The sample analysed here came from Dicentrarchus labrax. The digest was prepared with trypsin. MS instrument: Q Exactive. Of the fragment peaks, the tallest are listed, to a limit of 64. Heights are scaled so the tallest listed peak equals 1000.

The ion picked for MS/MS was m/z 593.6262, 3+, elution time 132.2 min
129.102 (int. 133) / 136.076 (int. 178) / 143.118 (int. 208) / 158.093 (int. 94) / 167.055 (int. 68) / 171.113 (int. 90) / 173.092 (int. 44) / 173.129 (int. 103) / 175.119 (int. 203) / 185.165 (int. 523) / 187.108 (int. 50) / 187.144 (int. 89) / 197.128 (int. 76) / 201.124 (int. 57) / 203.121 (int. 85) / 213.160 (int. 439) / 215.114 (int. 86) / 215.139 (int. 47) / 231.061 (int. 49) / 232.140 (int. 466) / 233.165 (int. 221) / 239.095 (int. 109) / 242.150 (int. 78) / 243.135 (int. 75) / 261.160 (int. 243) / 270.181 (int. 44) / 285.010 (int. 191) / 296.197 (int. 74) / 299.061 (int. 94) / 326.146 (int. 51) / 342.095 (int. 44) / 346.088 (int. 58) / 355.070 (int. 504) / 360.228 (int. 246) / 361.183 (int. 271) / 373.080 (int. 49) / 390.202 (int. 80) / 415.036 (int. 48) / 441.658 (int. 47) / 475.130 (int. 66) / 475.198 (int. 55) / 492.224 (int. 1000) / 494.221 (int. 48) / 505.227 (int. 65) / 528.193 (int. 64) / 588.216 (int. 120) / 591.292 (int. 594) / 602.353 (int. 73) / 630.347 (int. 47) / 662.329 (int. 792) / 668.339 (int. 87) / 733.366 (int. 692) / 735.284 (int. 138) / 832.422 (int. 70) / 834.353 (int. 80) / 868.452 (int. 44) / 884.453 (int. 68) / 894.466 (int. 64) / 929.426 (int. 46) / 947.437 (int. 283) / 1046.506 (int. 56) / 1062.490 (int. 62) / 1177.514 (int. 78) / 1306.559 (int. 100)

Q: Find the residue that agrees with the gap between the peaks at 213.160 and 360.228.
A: The gap equals 147.068 and corresponds to phenylalanine (F), which has a residue mass of 147.068.

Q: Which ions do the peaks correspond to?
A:
175.119: y1
232.140: y2
361.183: y3
492.224: y4
591.292: y5
662.329: y6
733.366: y7
1062.490: y10
1177.514: y11
1306.559: y12
213.160: b2
360.228: b3
602.353: b5
947.437: b8
1046.506: b9
158.093: y1-NH3
215.114: y2-NH3
475.198: y4-NH3
929.426: b8-H2O
185.165: a2
143.118: int(VA-CO)
171.113: int(VA)
215.139: int(LE-CO)
231.061: int(DD)
233.165: int(IF-CO)
242.150: int(VAA)
243.135: int(LE)
261.160: int(IF)
346.088: int(DDD)
390.202: int(FLE)
475.130: int(EDDD)
505.227: int(FLED)

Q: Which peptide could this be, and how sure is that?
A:
1) VIFLEDDDVAAVMEGR	99%